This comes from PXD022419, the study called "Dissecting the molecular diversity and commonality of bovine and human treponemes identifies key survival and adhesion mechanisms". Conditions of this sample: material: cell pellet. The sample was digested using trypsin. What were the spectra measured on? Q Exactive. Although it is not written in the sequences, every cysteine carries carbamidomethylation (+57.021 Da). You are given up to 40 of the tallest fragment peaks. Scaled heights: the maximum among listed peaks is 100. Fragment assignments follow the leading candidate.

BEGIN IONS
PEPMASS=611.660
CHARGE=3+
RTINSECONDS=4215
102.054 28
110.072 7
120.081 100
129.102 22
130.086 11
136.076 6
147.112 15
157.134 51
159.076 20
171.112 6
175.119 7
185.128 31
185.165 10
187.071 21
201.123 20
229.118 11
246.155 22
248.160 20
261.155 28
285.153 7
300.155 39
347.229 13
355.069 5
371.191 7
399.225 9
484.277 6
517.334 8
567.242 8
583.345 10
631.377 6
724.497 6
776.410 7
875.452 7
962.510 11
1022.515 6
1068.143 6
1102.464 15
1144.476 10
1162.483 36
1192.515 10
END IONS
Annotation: 147.112 (y1+ +K); 248.160 (y2+ +T); 347.229 (y3+ +V); 517.334 (y5+ +GL); 631.377 (y6+ +N); 875.452 (y8+ +DE); 1022.515 (y9+ +F); 185.128 (b2+ +AL); 371.191 (b4+ +GE); 484.277 (b5+ +L); 583.345 (b6+ +V); 129.102 (y1-H2O+); 130.086 (y1-NH3+); 157.134 (a2+); 159.076 (internal GE-CO); 171.112 (internal LG); 187.071 (internal GE); 201.123 (internal VT); 229.118 (internal VE); 285.153 (internal NGL); 300.155 (internal LGE); 399.225 (internal GELV); 102.054 (immonium E); 120.081 (immonium F)
Putative IDs:
1. ALGELVVEFDENGLVTK | firm
Bonds covered: 11 of 16 | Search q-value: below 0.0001 | Residues the ladder does not order: A1-L2, G3-E4, V7-E8, D10-E11, G13-L14